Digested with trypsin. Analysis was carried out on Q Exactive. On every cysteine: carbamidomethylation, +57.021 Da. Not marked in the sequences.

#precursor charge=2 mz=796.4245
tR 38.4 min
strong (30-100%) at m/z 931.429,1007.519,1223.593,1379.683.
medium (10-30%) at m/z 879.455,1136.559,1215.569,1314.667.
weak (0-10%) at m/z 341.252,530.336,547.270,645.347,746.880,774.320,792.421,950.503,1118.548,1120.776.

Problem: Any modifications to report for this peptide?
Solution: No modifications to list.

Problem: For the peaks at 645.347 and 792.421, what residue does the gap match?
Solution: Measured gap 147.074 versus residue mass 147.068: a match to phenylalanine (F).

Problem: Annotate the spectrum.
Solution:
y4: 530.336
y5 +D: 645.347
y6 +F: 792.421
y7 +S: 879.455
y8 +A: 950.503
y9 +G: 1007.519
y10 +E: 1136.559
y11 +S: 1223.593
y13 +GV: 1379.683
y14++ +L: 746.880
y10-H2O: 1118.548

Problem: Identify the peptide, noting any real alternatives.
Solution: VLGVSEGASFDEILR
ID confidence: almost certain